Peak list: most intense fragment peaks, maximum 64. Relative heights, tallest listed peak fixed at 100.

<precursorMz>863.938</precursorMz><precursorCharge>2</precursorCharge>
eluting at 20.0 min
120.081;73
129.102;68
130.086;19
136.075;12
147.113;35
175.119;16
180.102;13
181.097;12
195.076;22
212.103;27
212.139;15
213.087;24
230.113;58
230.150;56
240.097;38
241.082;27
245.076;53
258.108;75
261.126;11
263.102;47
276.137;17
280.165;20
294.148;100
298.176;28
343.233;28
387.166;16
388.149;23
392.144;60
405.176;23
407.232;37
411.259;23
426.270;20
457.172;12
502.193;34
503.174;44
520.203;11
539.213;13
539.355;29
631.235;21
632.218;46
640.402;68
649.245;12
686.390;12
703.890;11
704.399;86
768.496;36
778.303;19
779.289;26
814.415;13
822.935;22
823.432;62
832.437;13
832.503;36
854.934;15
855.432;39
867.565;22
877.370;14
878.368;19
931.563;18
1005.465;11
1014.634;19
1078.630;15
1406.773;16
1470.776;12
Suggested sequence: QEFDEFVKPTVIM[Oxidation]K (0.99)
Molecular formula: C79H123N17O24S; Calculated monoisotopic mass: 1725.8648 Da; Bonds covered: 9 of 13; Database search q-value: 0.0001; Protein: 2,3-bisphosphoglycerate-independent phosphoglycerate mutase (gpmI, A3DBQ2); Location: 227-240; Neutral mass: 1725.861 Da
Annotated peaks: y1 +K (147.113) | y2 +M[Oxidation] (294.148) | y3 +I (407.232) | y6 +PTV (704.399) | y8 +VK (931.563) | y9 +F (1078.630) | b2 +QE (258.108) | b3 +F (405.176) | b4 +D (520.203) | b5 +E (649.245) | y1-H2O (129.102) | y1-NH3 (130.086) | y2-CH4SO (230.150) | y2-H2O (276.137) | y3-CH4SO (343.233) | y6-CH4SO (640.402) | y6-H2O (686.390) | y7-CH4SO (768.496) | y8-CH4SO (867.565) | y9-CH4SO (1014.634) | b2-H2O (240.097) | b2-NH3 (241.082) | b3-H2O (387.166) | b3-NH3 (388.149) | b4-H2O (502.193) | b4-NH3 (503.174) | b5-H2O (631.235) | b5-NH3 (632.218) | b6-H2O (778.303) | b6-NH3 (779.289) | b7-H2O (877.370) | b8-H2O (1005.465) | a2 (230.113) | precursor-H2O++ (854.934) | precursor-NH3++ (855.432) | int. DE (245.076) | int. IM[Oxidation] (261.126) | int. FD (263.102) | int. PTV-H2O (280.165) | int. PTV (298.176) | int. EFD (392.144) | int. PTVI (411.259) | int. VKPT (426.270) | int. FDEF (539.213) | immonium F (120.081)

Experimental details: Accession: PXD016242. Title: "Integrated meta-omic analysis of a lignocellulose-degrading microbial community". The sample: organism: SEM1b microbial consortium (Ruminiclostridium thermocellum, Coprothermobacter proteolyticus, Methanothermobacter thermautotrophicus and others); material: cells from culture; medium: spruce cellulose medium; time: 18 h. The digesting enzyme was trypsin. Instrument: Q Exactive; fragmentation: HCD.